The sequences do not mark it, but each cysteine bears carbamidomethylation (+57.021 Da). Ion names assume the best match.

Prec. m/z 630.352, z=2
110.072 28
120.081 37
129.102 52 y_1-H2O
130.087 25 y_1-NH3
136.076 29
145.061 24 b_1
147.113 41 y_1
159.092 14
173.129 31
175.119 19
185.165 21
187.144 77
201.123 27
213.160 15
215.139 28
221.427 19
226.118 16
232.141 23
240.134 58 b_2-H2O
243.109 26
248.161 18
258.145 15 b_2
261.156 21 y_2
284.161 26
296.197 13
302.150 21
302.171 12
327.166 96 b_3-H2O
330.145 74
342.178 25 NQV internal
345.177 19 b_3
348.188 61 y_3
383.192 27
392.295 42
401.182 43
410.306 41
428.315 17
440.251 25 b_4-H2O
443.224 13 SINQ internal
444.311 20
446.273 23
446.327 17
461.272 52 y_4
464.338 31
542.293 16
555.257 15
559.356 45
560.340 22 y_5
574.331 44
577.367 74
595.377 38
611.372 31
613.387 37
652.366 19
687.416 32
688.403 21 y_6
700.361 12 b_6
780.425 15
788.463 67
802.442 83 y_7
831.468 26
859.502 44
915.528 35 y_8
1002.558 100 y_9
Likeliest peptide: [Carbamyl]-TISINQVLSNK
Confidence: near certain, 99%
Mods: carbamylation on the N-terminus
Elemental formula: C53H94N16O19
Theoretical neutral mass: 1258.6881 Da
Backbone bonds with an ion: 10 of 10
Protein: Protein-arginine deiminase type-3 (PADI3, Q9ULW8)
Residues whose order the peaks leave open: none

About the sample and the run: This sample is of Homo sapiens origin. Sample conditions: material: bladder tissue; method: LC-MS/MS, Q Exactive HF. Enzyme: trypsin. Tandem mass spectra were obtained by HCD.